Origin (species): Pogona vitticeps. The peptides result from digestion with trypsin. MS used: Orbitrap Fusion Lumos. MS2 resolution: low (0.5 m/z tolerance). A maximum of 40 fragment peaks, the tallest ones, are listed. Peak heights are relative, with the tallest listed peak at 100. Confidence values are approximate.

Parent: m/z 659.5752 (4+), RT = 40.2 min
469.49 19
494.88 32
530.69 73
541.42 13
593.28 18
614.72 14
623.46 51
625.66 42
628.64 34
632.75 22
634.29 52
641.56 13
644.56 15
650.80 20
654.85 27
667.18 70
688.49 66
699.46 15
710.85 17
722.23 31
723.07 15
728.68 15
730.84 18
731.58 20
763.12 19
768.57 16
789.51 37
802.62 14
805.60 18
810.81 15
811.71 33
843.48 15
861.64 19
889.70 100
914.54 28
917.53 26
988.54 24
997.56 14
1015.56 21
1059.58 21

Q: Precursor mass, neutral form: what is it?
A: (m/z − 1.00728) × 4 = 2634.272 Da.

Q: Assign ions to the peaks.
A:
- 667.18: y12^2
- 688.49: y6
- 623.46: y11^2
- 789.51: y7
- 494.88: y9^2
- 914.54: b10
- 917.53: y8
- 988.54: y9
- 1059.58: y10
- 1015.56: b11
- 861.64: y15^2
- 469.49: b5
- 730.84: y13^2
- 768.57: b8-H2O
- 843.48: b9
- 810.81: y14^2
- 699.46: b7
- 997.56: b11-H2O

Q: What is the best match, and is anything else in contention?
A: GKIAVTESGATC[Carbamidomethyl]QSWAAQTPHAHAR
Posterior probability: 99%

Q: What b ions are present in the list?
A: b5, b7, b9, b10 and b11.

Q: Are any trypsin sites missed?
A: Missed cleavage count: 1; located after K2.

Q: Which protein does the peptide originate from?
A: Plasminogen (LOC110087374, A0ABM5FZ67), residues 285 to 309.

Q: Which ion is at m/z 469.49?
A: Assignment for m/z 469.49: b5, i.e. the first 5 residues (GKIAV), charge 1+.